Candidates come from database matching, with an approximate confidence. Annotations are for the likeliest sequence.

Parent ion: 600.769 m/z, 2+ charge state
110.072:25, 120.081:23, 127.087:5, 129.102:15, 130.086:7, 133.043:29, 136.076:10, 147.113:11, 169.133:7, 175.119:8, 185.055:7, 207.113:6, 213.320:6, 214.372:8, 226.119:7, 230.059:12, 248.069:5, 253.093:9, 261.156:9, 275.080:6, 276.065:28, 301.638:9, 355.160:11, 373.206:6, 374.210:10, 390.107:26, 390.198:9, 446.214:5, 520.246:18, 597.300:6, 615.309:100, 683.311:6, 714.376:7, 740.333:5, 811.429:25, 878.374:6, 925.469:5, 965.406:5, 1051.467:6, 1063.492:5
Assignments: 147.113 is y1 +K, 261.156 is y3 +GG, 390.198 is y4 +E, 615.309 is y6 +PQ, 714.376 is y7 +V, 811.429 is y8 +P, 925.469 is y9 +N, 276.065 is b2 +C[+57.0215]D, 390.107 is b3 +N, 129.102 is y1-H2O, 130.086 is y1-NH3, 597.300 is y6-H2O, 133.043 is a1, 248.069 is a2, 226.119 is internal PQ, 355.160 is internal PQE
First choice: C[+57.0215]DNPVPQEGGK
Estimated confidence: very high, 99%
Calculated monoisotopic mass: 1199.5241 Da
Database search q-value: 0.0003
Source protein: EGF-like domain-containing protein (XELAEV_18008343mg, A0A974E3H3)
Organism: Xenopus laevis
Stretches of unproven order: C1-D2, P6-Q7

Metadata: This one is from Xenopus laevis. The peptides come from proteins digested with trypsin. Measured on Q Exactive HF-X (HCD).